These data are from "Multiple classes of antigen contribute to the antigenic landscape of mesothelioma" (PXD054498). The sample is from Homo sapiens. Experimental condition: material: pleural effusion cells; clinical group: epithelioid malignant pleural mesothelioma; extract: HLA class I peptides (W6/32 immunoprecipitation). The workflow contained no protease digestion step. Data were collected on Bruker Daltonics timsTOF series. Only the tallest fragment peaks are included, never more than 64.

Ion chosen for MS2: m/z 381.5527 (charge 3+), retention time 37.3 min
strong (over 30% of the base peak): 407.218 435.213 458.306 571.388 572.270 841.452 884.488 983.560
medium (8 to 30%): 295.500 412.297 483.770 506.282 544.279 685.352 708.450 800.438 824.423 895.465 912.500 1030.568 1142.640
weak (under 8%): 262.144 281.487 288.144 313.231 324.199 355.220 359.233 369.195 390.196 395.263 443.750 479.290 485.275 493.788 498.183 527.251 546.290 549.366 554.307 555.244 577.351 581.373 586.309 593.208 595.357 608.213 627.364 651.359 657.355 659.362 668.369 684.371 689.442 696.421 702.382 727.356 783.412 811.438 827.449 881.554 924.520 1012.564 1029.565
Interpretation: RMFHIRAVI (0.99)
Theoretical neutral mass: 1141.6543 Da | Error: -15.7 ppm | Cleavages seen: 7 of 8 | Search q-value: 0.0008 | Organism: Homo sapiens | Measured neutral mass: 1141.636 Da | Order not shown by the fragments: R1-M2
Assigned peaks: 288.144: b2; 407.218: a3; 435.213: b3; 458.306: y4; 506.282: b8(2+); 544.279: a4; 554.307: internal FHIR; 555.244: b4-NH3; 571.388: y5; 572.270: b4; 657.355: a5; 685.352: b5; 708.450: y6; 824.423: b6-NH3; 841.452: b6; 884.488: a7; 895.465: b7-NH3; 912.500: b7; 1142.640: precursor